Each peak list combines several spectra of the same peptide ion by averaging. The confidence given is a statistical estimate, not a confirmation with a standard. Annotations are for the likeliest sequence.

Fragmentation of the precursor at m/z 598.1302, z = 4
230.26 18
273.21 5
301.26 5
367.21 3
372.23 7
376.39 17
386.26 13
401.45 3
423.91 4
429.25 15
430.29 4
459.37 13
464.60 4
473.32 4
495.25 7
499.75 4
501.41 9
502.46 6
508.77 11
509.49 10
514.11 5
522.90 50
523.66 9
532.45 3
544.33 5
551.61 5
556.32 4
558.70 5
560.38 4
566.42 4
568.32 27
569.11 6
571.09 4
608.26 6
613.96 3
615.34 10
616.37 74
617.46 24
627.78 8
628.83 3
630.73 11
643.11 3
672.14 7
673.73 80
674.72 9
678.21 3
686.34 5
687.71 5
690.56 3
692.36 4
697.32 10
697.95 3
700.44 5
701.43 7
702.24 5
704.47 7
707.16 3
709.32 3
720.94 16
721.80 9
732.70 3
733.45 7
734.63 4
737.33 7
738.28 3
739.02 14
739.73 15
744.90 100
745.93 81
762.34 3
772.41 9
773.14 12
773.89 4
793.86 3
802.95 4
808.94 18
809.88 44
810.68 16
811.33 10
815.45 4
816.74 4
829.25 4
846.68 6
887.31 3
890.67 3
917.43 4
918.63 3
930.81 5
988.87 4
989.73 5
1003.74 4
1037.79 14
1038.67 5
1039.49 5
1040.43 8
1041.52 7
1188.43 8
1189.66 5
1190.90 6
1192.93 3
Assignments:
- 273.21: a1
- 301.26: b1
- 372.23: b2
- 376.39: y1
- 459.37: y4++
- 473.32: a3
- 501.41: b3
- 522.90: b6++
- 568.32: y6++ or y9+++
- 616.37: b4
- 617.46: b4 isotope
- 630.73: y11+++
- 673.73: y8++ or y12+++
- 697.32: y13+++
- 733.45: y2
- 734.63: y2 isotope
- 772.41: b11++
- 846.68: y3
Possible peptides:
- (tmt)-AAEDAK(tmt)PLFAALK(tmt)K(tmt) - 0.99
Calculated mass: 2388.4916 Da
Explained intensity: 33%
Protein match: Endo-1,3;1,4-beta-D-glucanase (Q9ZT66)
Protein positions: 128-141
Order not fixed by the main ion series: A5-K6, P7-A10

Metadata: Sample source (organism): Zea mays. Ion dissociation was performed by CID. Fragments were measured at unit resolution, so match them within 0.5 m/z.